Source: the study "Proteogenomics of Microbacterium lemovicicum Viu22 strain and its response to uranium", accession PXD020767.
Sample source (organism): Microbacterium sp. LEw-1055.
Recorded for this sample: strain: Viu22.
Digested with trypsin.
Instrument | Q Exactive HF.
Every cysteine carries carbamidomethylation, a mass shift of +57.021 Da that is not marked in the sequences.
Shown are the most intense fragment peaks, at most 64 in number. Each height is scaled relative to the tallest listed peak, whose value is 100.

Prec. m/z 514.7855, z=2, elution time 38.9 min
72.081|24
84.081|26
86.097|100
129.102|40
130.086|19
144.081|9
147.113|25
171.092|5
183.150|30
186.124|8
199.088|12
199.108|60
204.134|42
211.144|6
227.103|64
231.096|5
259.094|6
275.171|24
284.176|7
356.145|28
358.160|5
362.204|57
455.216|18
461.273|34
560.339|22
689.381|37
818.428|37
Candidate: LPEEVVSAGK 99%
Molecular formula: C45H77N11O16 | Calculated monoisotopic mass: 1027.5550 Da | Matched intensity: 96% | Bond coverage: 8 of 9 | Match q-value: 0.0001 | Neutral mass: 1027.556 Da | Residues the ladder does not order: L1-P2
Peak labels: 72.08 (immonium V), 84.08 (immonium K-17), 86.10 (immonium L/I), 129.10 (y(1)-18), 130.09 (y(1)-17), 147.11 (y(1)), 183.15 (a(2)), 186.12 (y(2)-18), 199.11 (internal PE-28), 204.13 (y(2)), 211.14 (b(2)), 227.10 (internal PE), 231.10 (internal EE-28), 259.09 (internal EE), 275.17 (y(3)), 356.15 (internal PEE), 358.16 (internal EEV), 362.20 (y(4)), 455.22 (internal PEEV), 461.27 (y(5)), 560.34 (y(6)), 689.38 (y(7)), 818.43 (y(8))